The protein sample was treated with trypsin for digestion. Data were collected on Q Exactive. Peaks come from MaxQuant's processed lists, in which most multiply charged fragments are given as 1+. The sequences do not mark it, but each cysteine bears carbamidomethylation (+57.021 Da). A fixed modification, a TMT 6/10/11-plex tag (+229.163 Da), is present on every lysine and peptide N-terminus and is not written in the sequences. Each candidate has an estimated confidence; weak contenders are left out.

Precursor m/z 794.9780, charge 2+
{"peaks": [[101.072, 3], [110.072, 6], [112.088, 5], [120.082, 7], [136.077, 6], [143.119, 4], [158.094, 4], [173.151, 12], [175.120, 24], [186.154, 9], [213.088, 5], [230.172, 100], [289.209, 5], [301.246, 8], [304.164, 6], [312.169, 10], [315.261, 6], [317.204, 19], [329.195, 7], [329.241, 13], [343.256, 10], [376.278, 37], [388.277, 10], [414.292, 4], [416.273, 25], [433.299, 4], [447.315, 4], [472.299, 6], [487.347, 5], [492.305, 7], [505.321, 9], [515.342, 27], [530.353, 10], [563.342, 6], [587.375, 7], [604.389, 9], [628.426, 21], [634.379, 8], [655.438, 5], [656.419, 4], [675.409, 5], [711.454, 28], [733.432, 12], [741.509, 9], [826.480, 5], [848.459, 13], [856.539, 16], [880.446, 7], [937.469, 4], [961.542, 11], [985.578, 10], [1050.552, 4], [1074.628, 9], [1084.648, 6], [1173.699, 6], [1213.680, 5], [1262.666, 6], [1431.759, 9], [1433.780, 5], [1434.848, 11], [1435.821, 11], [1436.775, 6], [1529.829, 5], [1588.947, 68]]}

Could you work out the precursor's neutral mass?
(m/z − 1.00728) × 2 = 1587.941 Da.

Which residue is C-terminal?
It is lysine (K).

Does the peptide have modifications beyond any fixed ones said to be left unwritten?
Modifications to report: none.

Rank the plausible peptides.
SVVLLDEVEK
Confidence: 0.99

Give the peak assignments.
- y1, 376.278
- y2, 505.321
- y3, 604.389
- y4, 733.432
- y5, 848.459
- y6, 961.542
- y7, 1074.628
- y8, 1173.699
- b1, 317.204
- b2, 416.273
- b3, 515.342
- b4, 628.426
- b5, 741.509
- b6, 856.539
- b7, 985.578
- b8, 1084.648
- a1, 289.209
- a2, 388.277
- a3, 487.347
- intact tag, 230.172

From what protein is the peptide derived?
ATP-dependent protease Clp, ATPase subunit (clpC1, Q0KDX2), residues 691 to 700 (not unique: other genes encoding it, 1).

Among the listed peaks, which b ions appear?
b1, b2, b3, b4, b5, b6, b7 and b8.